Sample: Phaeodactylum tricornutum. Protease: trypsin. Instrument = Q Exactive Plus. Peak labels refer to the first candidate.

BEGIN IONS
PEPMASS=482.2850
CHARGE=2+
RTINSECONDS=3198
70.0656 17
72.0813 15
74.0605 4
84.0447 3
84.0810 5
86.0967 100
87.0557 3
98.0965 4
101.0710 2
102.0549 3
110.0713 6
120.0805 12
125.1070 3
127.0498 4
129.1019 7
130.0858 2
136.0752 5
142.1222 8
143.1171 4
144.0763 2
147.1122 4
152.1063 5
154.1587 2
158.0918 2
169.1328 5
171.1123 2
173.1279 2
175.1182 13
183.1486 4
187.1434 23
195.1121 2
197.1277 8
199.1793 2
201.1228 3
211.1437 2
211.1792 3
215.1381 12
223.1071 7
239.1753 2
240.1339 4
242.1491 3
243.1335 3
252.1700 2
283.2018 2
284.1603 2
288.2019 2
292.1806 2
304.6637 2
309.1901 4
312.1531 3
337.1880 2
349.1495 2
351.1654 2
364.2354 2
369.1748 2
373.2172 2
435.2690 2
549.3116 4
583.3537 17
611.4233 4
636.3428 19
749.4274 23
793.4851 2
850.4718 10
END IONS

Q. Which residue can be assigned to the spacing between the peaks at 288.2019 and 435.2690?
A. Between the peaks lies a gap of 147.0671, matching phenylalanine (F), for which the residue mass is 147.0684.

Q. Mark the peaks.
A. 175.1182 -> y1 | 288.2019 -> y2 | 435.2690 -> y3 | 549.3116 -> y4 | 636.3428 -> y5 | 749.4274 -> y6 | 850.4718 -> y7 | 215.1381 -> b2 | 158.0918 -> y1-NH3 | 197.1277 -> b2-H2O | 187.1434 -> a2 | 173.1279 -> internal LS-CO | 201.1228 -> internal LS | 349.1495 -> internal SNF | 74.0605 -> imm(T) | 86.0967 -> imm(L/I) | 87.0557 -> imm(N) | 120.0805 -> imm(F)

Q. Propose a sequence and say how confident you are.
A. LTLSNFIR
Conf.: high
Other candidates: none

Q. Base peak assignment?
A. The ion imm(L/I) accounts for m/z 86.0967: the immonium ion of leucine or isoleucine.

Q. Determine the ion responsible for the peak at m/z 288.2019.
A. The peak at m/z 288.2019 comes from y2, that is, the last 2 residues (IR), charge 1+.

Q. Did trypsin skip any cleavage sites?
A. None present.